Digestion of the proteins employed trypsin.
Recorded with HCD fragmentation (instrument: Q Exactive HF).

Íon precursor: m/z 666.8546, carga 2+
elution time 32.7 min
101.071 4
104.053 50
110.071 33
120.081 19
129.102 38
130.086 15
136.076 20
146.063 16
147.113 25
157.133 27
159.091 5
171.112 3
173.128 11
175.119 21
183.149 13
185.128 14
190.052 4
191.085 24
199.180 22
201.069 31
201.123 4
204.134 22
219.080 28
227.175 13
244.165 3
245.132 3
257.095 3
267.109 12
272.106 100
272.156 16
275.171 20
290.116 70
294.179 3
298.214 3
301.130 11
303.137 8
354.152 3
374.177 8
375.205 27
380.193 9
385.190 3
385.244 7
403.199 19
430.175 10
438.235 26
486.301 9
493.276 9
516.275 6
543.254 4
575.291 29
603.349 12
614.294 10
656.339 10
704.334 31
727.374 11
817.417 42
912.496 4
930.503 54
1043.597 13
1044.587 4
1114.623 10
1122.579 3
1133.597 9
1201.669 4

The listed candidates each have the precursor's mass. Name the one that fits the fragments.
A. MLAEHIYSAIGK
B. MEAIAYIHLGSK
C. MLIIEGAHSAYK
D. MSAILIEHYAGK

Option: D; peptide: MSAILIEHYAGK.

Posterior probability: 0.99
Matched peaks: 104.053 -> imm(M), 110.071 -> imm(H), 129.102 -> y1-H2O+, 130.086 -> y1-NH3+, 136.076 -> imm(Y), 147.113 -> y1+, 157.133 -> internal-AI-CO, 185.128 -> internal-AI, 191.085 -> a2+, 199.180 -> internal-IL-CO, 201.069 -> b2-H2O+, 204.134 -> y2+, 219.080 -> b2+, 227.175 -> internal-IL, 267.109 -> internal-EH, 272.106 -> b3-H2O+, 275.171 -> y3+, 290.116 -> b3+, 298.214 -> internal-AIL, 301.130 -> internal-HY, 375.205 -> a4+, 380.193 -> internal-IEH, 385.190 -> b4-H2O+, 385.244 -> internal-SAIL, 403.199 -> b4+, 430.175 -> internal-EHY, 438.235 -> y4+, 493.276 -> internal-LIEH, 543.254 -> internal-IEHY, 575.291 -> y5+, 704.334 -> y6+, 817.417 -> y7+, 912.496 -> y8-H2O+, 930.503 -> y8+, 1043.597 -> y9+, 1114.623 -> y10+, 1201.669 -> y11+